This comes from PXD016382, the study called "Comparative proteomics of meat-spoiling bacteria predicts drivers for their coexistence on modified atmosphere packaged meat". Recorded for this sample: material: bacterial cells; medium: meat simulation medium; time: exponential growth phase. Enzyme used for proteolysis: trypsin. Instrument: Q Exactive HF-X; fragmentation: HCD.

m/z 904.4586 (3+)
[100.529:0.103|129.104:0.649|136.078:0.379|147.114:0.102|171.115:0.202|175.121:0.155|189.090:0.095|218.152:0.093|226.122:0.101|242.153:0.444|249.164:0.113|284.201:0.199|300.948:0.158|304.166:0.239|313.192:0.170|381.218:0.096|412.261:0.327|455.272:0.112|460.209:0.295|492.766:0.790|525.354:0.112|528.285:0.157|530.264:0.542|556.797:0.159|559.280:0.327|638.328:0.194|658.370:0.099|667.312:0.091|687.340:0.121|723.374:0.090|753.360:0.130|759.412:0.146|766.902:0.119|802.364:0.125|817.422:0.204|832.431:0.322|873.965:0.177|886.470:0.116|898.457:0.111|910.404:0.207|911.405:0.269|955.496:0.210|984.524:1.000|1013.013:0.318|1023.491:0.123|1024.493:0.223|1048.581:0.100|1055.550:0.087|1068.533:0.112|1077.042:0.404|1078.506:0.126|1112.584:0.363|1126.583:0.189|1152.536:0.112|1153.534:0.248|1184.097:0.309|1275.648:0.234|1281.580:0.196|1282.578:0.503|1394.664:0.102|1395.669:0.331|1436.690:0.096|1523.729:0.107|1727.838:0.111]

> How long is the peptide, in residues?
24 amino acid residues.

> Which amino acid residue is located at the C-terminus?
R, arginine.

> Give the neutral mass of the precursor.
2710.354 Da, where the mass equals 3 times (m/z − 1.00728).

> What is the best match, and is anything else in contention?
SEKDVQDYLTSGLYGAPQTKPEER
How sure: 99%
Also possible: none

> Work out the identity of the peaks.
imm. Y: 136.078
internal GL: 171.115
y1: 175.121
a2: 189.090
internal PQ: 226.122
y2: 304.166
b4: 460.209
y8^2+: 492.766
y9^2+: 528.285
y4: 530.264
y10^2+: 556.797
b5: 559.280
y11^2+: 638.328
b6: 687.340
y13^2+: 723.374
y6: 759.412
y14^2+: 766.902
b7: 802.364
y15^2+: 817.422
y22^3+: 832.431
y16^2+: 873.965
precursor-H2O^3+: 898.457
y17^2+: 955.496
y8: 984.524
y18^2+: 1013.013
y9: 1055.550
y19-NH3^2+: 1068.533
y19^2+: 1077.042
b9: 1078.506
y10: 1112.584
y20^2+: 1126.583
y21^2+: 1184.097
y11: 1275.648
b16: 1727.838